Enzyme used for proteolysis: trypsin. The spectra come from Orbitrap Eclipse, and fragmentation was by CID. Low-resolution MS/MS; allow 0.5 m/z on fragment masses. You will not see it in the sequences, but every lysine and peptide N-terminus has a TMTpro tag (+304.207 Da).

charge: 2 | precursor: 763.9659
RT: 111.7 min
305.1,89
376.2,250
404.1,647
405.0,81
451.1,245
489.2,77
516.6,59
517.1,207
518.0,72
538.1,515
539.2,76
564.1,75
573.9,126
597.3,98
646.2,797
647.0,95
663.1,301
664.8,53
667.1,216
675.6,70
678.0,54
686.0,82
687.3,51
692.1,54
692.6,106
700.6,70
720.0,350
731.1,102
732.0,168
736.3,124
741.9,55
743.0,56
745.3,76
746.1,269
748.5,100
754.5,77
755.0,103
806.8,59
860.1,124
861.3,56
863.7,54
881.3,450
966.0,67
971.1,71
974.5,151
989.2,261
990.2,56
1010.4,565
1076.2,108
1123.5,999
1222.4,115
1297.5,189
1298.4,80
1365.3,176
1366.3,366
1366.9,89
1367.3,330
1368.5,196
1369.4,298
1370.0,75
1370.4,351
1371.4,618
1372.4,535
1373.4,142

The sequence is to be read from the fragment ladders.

For the precursor at m/z 763.9659 in charge state 2+, the neutral mass is 1525.917 Da.

For the y series, read from the C-terminus and start from water plus a proton (19.018):
y1 451.1: +432.1 = K(+304.21)
y2 538.1: +87.0 = S
y3 667.1: +129.0 = E
y5 881.3: +214.2 = a gap consistent with D + V, or L/I + T
y6 1010.4: +129.1 = E
y7 1123.5: +113.1 = L/I
Delta mass, final y ion to intact peptide (MH+): 403.4 = V with the terminal +304.21

b series read N-terminus first; origin at a proton (1.007):
b1 404.1: +403.1 = V with the terminal +304.21
b2 517.1: +113.0 = L/I
b3 646.2: +129.1 = E
b? 989.2: +343.0 = residues not identified by this step
Whole peptide (MH+, less water) minus the last b ion: 519.7 = a gap consistent with K(+304.21) + S

What the steps support is VLE<gap 214.2>ESK; they leave the rest open. Each L may be isoleucine.

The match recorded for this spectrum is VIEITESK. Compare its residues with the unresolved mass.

- IT: calculated 214.132, observed 214.2
Calculated mass 1525.921 Da; observed 1525.917 Da.

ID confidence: very high, 98%
Peak annotations: [(1123.5, "y7+"), (646.2, "b3+"), (404.1, "b1+"), (1010.4, "y6+"), (538.1, "y2+"), (881.3, "y5+"), (989.2, "b6+"), (376.2, "a1+"), (451.1, "y1+"), (667.1, "y3+"), (517.1, "b2+"), (755.0, "p-H2O++"), (647.0, "b3+ isotope"), (405.0, "b1+ isotope"), (489.2, "a2+"), (539.2, "y2+ isotope"), (518.0, "b2+ isotope"), (990.2, "b6+ isotope")]